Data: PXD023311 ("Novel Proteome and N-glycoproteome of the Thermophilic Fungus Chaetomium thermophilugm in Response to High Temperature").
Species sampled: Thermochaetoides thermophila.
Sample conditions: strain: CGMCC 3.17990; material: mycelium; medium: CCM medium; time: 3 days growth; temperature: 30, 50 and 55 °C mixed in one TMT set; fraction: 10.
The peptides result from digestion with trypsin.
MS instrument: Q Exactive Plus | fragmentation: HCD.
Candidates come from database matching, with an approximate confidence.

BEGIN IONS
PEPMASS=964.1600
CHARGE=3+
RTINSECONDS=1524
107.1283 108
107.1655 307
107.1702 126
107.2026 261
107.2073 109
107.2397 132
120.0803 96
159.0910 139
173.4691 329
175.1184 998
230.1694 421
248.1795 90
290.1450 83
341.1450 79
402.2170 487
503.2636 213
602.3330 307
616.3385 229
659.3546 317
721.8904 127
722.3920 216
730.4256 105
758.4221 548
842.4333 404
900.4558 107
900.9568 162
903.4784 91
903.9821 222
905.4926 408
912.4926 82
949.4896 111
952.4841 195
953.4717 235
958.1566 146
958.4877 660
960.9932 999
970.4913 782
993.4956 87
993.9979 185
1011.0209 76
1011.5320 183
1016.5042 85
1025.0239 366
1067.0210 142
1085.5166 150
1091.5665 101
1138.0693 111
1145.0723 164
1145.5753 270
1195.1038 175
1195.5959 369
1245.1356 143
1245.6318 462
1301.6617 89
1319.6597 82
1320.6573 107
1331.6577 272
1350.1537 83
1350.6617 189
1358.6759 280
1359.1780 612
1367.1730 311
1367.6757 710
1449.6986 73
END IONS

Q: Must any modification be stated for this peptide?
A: Reportable modification: yes; a TMT 6/10/11-plex tag on the N-terminus and a TMT 6/10/11-plex tag on K12.

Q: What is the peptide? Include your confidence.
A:
  [TMT6plex]-GDTVGVFWNNEK[TMT6plex]DQPENIVDR - 0.99

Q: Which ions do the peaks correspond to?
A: Imm-F 120.0803, Imm-W 159.0910, y1 175.1184, cleaved tag 230.1694, y2 290.1450, int. DQP 341.1450, b2 402.2170, b3 503.2636, b4 602.3330, y5 616.3385, b5 659.3546, y10(2+) 721.8904, y10(2+) iso1 722.3920, a6 730.4256, b6 758.4221, y7 842.4333, y13(2+) 900.4558, y13(2+) iso1 900.9568, b12(2+) 903.4784, b7 905.4926, y8-H2O 952.4841, y8-NH3 953.4717, parent-H2O(3+) 958.1566, parent-NH3(3+) 958.4877, b13(2+) 960.9932, y8 970.4913, y14(2+) 993.4956, y14(2+) iso1 993.9979, b14-NH3(2+) 1016.5042, b14(2+) 1025.0239, y15(2+) 1067.0210, y9 1085.5166, b8 1091.5665, b16(2+) 1138.0693, y17(2+) 1145.0723, y17(2+) iso1 1145.5753, y19(2+) 1245.1356, b10 1319.6597, b10 iso1 1320.6573, b20(2+) 1358.6759, b20(2+) iso1 1359.1780

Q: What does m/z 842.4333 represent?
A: The ion at m/z 842.4333 is y7, corresponding to the last 7 residues (PENIVDR), charge 1+.